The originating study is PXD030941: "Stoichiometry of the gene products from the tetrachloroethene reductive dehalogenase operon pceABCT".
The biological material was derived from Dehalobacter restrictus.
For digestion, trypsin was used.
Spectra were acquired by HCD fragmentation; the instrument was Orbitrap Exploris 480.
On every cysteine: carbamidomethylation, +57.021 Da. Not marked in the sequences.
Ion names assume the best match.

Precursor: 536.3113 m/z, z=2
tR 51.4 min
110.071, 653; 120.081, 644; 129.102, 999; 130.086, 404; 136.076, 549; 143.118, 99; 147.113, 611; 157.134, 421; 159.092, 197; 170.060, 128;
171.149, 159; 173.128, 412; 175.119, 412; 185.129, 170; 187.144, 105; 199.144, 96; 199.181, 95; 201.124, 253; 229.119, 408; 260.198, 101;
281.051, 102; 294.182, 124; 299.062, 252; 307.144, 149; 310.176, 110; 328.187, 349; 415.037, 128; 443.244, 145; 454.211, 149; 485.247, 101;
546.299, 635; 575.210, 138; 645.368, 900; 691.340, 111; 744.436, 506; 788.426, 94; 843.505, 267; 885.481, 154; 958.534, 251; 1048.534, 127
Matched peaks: 175.119 [y1], 546.299 [y5], 645.368 [y6], 744.436 [y7], 843.505 [y8], 958.534 [y9], 229.119 [b2], 328.187 [b3], 310.176 [b3-H2O], 201.124 [a2]
Rank 1: IDVVVGQSVR [0.99]
Mods: none
Elemental formula: C46H82N14O15
Calculated mass: 1070.6084 Da
From protein: Transcription termination/antitermination protein NusG (nusG, A0A857DFZ7)
Neutral mass: 1070.608 Da
Order not fixed by the main ion series: G6-V9